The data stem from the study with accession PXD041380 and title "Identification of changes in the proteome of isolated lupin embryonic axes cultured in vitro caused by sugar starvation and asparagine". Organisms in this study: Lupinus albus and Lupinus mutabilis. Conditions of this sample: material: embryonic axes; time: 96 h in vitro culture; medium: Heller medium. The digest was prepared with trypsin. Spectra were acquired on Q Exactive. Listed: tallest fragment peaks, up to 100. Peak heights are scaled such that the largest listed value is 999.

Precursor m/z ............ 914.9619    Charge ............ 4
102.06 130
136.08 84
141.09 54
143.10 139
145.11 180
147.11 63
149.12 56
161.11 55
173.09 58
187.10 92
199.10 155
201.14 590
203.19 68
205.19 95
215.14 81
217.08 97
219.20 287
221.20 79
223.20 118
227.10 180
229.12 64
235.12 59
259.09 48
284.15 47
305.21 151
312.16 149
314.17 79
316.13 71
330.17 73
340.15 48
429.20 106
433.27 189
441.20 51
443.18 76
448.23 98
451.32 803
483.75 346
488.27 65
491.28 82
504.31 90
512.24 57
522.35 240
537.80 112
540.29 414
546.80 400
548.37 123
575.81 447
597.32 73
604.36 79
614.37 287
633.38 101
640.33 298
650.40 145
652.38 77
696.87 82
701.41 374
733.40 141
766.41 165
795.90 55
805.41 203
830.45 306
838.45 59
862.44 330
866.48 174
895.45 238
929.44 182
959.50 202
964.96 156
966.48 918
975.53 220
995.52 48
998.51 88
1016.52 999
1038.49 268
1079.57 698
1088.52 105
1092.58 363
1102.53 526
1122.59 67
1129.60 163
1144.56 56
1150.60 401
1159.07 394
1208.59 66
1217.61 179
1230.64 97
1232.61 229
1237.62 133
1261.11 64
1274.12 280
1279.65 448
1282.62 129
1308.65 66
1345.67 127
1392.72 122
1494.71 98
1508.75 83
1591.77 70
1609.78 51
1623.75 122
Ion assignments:
m/z 451.32: y(1)
m/z 614.37: y(2)
m/z 701.41: y(3)
m/z 830.45: y(4)
m/z 959.50: y(5)
m/z 1016.52: y(6)
m/z 1129.60: y(7)
m/z 1230.64: y(8)
m/z 1345.67: y(9)
m/z 998.51: y(6)-H2O
m/z 1144.56: y(18)-NH3^2
m/z 136.08: imm(Y)
m/z 305.21: cleaved tag
Peptide matches:
- (itraq8)-FAISC(mmts)HIVMAFDEAIAELDTLGEESYK(itraq8) - 90%
Modified residues: an iTRAQ 8-plex tag on the N-terminus, methylthio (MMTS) blocking on C5 and an iTRAQ 8-plex tag on K27; Formula: C149[13C]14H254N36[15N]2O50S3; Precursor mass error: +3.0 ppm; Explained intensity: 20%; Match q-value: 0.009; Source protein: Putative 14-3-3 protein (Lalb_Chr08g0242141, A0A6A4Q5N0); Position in protein: 304-330; Neutral mass: 3655.818 Da; Residues the ladder does not order: F1-L18